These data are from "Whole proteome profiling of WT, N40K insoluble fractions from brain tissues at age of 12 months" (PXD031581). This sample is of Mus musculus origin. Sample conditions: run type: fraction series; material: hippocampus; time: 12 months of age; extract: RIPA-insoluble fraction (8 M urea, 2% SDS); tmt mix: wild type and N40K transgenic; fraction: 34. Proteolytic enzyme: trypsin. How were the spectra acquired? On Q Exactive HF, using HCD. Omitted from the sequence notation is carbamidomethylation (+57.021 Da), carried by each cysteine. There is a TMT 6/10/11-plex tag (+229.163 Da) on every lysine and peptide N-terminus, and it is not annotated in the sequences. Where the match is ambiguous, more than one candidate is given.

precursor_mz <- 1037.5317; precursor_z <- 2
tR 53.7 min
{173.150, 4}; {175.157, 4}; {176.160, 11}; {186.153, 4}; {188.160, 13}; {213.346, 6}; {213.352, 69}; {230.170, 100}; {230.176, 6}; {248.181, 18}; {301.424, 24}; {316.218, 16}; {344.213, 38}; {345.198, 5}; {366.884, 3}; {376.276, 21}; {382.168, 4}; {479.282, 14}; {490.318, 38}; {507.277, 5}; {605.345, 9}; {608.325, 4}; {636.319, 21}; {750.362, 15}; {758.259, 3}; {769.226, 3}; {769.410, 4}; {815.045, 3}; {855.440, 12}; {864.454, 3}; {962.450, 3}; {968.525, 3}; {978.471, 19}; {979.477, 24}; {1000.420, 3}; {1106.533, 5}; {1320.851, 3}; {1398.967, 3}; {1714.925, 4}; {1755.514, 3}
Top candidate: NYENLDQLSYDNK 0.99
Mods: only the fixed ones | Elemental formula: C85[13C]8H142N20[15N]2O31 | Theoretical neutral mass: 2073.0420 Da | Share of listed intensity explained: 58% | Bond coverage: 10 of 12 | From protein: Glutamate receptor (Grin1, A2AI21) | Measured neutral mass: 2073.049 Da
Labelled peaks:
230.170: cleaved tag
316.218: a1
344.213: b1
376.276: y1
479.282: a2
490.318: y2
507.277: b2
605.345: y3
608.325: a3
636.319: b3
750.362: b4
855.440: y5
968.525: y6
978.471: b6
1106.533: b7